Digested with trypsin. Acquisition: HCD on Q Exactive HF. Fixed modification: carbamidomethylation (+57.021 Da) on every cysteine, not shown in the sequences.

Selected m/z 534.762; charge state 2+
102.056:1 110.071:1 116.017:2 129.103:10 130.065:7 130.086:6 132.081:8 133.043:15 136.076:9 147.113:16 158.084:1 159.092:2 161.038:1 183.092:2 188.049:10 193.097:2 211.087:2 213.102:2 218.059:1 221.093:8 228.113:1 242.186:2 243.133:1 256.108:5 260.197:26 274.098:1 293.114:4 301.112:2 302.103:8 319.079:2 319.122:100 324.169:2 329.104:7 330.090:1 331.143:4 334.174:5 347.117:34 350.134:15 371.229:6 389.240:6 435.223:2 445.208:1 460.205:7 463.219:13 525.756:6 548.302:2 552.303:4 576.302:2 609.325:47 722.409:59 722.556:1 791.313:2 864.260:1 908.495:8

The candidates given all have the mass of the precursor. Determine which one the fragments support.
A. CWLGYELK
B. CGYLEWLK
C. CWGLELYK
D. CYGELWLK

CWLGYELK, option A. Tally of matched b and y ions: 9 for A, 4 for B, 5 for C and 3 for D.

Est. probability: 99%
Annotated peaks: 147.11 [y1]; 260.20 [y2]; 389.24 [y3]; 552.30 [y4]; 609.33 [y5]; 722.41 [y6]; 908.50 [y7]; 347.12 [b2]; 460.21 [b3]; 129.10 [y1-H2O]; 130.09 [y1-NH3]; 242.19 [y2-H2O]; 371.23 [y3-H2O]; 329.10 [b2-H2O]; 791.31 [b6-H2O]; 133.04 [a1]; 319.12 [a2]; 525.76 [precursor-H2O²⁺]; 193.10 [internal GY-CO]; 221.09 [internal GY]; 243.13 [internal EL]; 293.11 [internal YE]; 334.17 [internal LGY]; 350.13 [internal GYE]; 463.22 [internal LGYE]; 102.06 [immonium E]; 136.08 [immonium Y]; 159.09 [immonium W]